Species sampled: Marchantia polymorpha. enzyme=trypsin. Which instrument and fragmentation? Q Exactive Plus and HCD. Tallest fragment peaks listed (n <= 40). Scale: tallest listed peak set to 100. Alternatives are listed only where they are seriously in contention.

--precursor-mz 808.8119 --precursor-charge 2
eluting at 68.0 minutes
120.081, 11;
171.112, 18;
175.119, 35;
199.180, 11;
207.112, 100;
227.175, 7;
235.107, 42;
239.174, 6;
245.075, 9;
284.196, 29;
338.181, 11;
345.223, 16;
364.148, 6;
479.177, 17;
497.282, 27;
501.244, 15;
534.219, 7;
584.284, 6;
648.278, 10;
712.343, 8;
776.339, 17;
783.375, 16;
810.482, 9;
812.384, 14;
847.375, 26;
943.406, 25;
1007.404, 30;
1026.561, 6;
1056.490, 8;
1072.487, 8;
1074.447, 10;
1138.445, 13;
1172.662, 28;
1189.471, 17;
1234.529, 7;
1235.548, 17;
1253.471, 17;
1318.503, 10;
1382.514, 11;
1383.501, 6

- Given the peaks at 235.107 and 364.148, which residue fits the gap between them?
  The gap equals 129.041 and corresponds to glutamate (E), which has a residue mass of 129.043.

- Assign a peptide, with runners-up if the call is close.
  SFEDMC(+57.02)AQM(+15.99)YYR - 0.99

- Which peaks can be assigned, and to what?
  120.081 Imm-F, 175.119 y1, 207.112 a2, 235.107 b2, 245.075 int(ED), 338.181 y2, 364.148 b3, 479.177 b4, 501.244 y3, 584.284 y4-CH4SO, 648.278 y4, 712.343 y5-CH4SO, 776.339 y5, 783.375 y6-CH4SO, 847.375 y6, 943.406 y7-CH4SO, 1007.404 y7, 1074.447 y8-CH4SO, 1138.445 y8, 1189.471 y9-CH4SO, 1253.471 y9, 1382.514 y10
Likely interfering peptide: VALVYGQM(+15.99)NEPPGAR, charge 2, m/z 809.40; its peaks: 171.112 b2, 284.196 b3, 497.282 y5, 1072.487 y10, 1235.548 y11